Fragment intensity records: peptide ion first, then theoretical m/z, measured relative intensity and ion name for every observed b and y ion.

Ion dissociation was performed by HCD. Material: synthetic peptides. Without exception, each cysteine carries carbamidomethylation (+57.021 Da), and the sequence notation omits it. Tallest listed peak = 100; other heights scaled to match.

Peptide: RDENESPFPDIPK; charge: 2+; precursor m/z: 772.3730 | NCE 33
  147.113 ... 11 "y1"
  244.166 ... 65 "y2"
  272.135 ... 1 "b2"
  357.250 ... 6 "y3"
  366.151 ... 1 "b6++"
  401.178 ... 2 "b3"
  414.678 ... 2 "b7++"
  488.212 ... 1 "b8++"
  515.221 ... 1 "b4"
  536.738 ... 1 "b9++"
  569.329 ... 7 "y5"
  644.263 ... 6 "b5"
  731.295 ... 11 "b6"
  813.451 ... 1 "y7"
  975.417 ... 27 "b8"
  1187.496 ... 100 "b10"
  1300.580 ... 28 "b11"

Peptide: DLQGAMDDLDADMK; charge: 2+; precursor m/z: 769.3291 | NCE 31
  147.113 ... 59 "y1"
  229.118 ... 95 "b2"
  278.153 ... 57 "y2"
  357.177 ... 34 "b3"
  393.180 ... 30 "y3"
  414.198 ... 36 "b4"
  464.217 ... 43 "y4"
  485.235 ... 27 "b5"
  527.215 ... 3 "y9++"
  579.244 ... 34 "y5"
  616.276 ... 2 "b6"
  655.274 ... 4 "y12++"
  692.328 ... 36 "y6"
  731.303 ... 3 "b7"
  807.355 ... 39 "y7"
  846.330 ... 4 "b8"
  922.382 ... 51 "y8"
  959.414 ... 2 "b9"
  1053.423 ... 72 "y9"
  1124.460 ... 26 "y10"
  1181.481 ... 100 "y11"
  1309.540 ... 4 "y12"
  1422.624 ... 1 "y13"

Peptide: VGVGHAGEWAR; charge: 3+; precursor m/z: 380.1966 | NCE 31
  157.097 ... 24 "b2"
  175.119 ... 82 "y1"
  225.627 ... 1 "b5++"
  256.166 ... 1 "b3"
  261.145 ... 1 "b6++"
  413.701 ... 45 "y7++"
  432.235 ... 13 "y3"
  442.212 ... 55 "y8++"
  450.246 ... 1 "b5"
  482.735 ... 1 "b10++"
  491.746 ... 17 "y9++"
  520.257 ... 100 "y10++"
  561.278 ... 5 "y4"
  618.299 ... 48 "y5"
  689.337 ... 62 "y6"
  707.347 ... 1 "b8"
  826.395 ... 7 "y7"
  883.417 ... 21 "y8"

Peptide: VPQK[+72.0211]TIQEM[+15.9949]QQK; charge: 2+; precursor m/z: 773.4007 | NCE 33
  147.113 ... 17 "y1"
  197.128 ... 23 "b2"
  275.171 ... 15 "y2"
  325.187 ... 10 "b3"
  525.303 ... 26 "b4"
  550.265 ... 19 "y4"
  626.351 ... 12 "b5"
  675.340 ... 16 "y10++"
  679.308 ... 23 "y5"
  723.867 ... 100 "y11++"
  739.435 ... 17 "b6"
  807.367 ... 31 "y6"
  867.493 ... 11 "b7"
  920.451 ... 27 "y7"
  996.536 ... 10 "b8"
  1021.498 ... 57 "y8"
  1221.614 ... 45 "y9"
  1349.673 ... 15 "y10"

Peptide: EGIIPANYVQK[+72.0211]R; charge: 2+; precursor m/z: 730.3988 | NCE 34
  175.119 ... 9 "y1"
  187.071 ... 16 "b2"
  300.155 ... 27 "b3"
  375.235 ... 1 "y2"
  503.294 ... 4 "y3"
  524.283 ... 12 "y8++"
  580.825 ... 2 "y9++"
  602.362 ... 5 "y4"
  765.425 ... 5 "y5"
  879.468 ... 11 "y6"
  950.505 ... 10 "y7"
  1047.558 ... 100 "y8"
  1160.642 ... 5 "y9"

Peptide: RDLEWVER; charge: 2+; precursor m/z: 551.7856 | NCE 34
  175.119 ... 100 "y1"
  272.135 ... 17 "b2"
  304.162 ... 8 "y2"
  385.219 ... 4 "b3"
  403.230 ... 4 "y3"
  514.262 ... 27 "b4"
  589.309 ... 29 "y4"
  700.341 ... 29 "b5"
  718.352 ... 7 "y5"
  799.410 ... 24 "b6"
  831.436 ... 25 "y6"
  928.452 ... 31 "b7"
  946.463 ... 27 "y7"

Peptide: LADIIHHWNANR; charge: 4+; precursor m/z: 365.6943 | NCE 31
  175.119 ... 97 "y1"
  185.128 ... 17 "b2"
  289.162 ... 9 "y2"
  300.155 ... 36 "b3"
  312.151 ... 6 "y7+++"
  332.195 ... 11 "b6++"
  349.846 ... 7 "y8+++"
  360.199 ... 16 "y3"
  387.541 ... 9 "y9+++"
  391.205 ... 1 "b10+++"
  399.194 ... 39 "y6++"
  413.239 ... 1 "b4"
  425.883 ... 7 "y10+++"
  429.219 ... 2 "b11+++"
  449.562 ... 27 "y11+++"
  467.723 ... 100 "y7++"
  474.242 ... 20 "y4"
  524.265 ... 53 "y8++"
  580.807 ... 33 "y9++"
  586.304 ... 3 "b10++"
  638.321 ... 51 "y10++"
  660.321 ... 32 "y5"
  797.380 ... 39 "y6"
  934.439 ... 6 "y7"

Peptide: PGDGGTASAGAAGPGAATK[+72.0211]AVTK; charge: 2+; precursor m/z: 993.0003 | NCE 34
  147.113 ... 27 "y1"
  155.081 ... 15 "b2"
  248.160 ... 68 "y2"
  270.108 ... 59 "b3"
  327.130 ... 36 "b4"
  347.229 ... 40 "y3"
  384.151 ... 24 "b5"
  418.266 ... 44 "y4"
  485.199 ... 22 "b6"
  556.236 ... 48 "b7"
  618.382 ... 38 "y5"
  643.268 ... 20 "b8"
  714.305 ... 20 "b9"
  719.430 ... 31 "y6"
  771.327 ... 12 "b10"
  790.467 ... 26 "y7"
  842.364 ... 29 "b11"
  913.401 ... 38 "b12"
  918.525 ... 14 "y9"
  970.422 ... 25 "b13"
  1015.578 ... 80 "y10"
  1072.600 ... 100 "y11"
  1143.637 ... 58 "y12"
  1195.534 ... 11 "b16"
  1214.674 ... 25 "y13"
  1266.571 ... 16 "b17"
  1271.695 ... 75 "y14"
  1342.733 ... 25 "y15"
  1367.619 ... 21 "b18"
  1429.765 ... 52 "y16"
  1500.802 ... 27 "y17"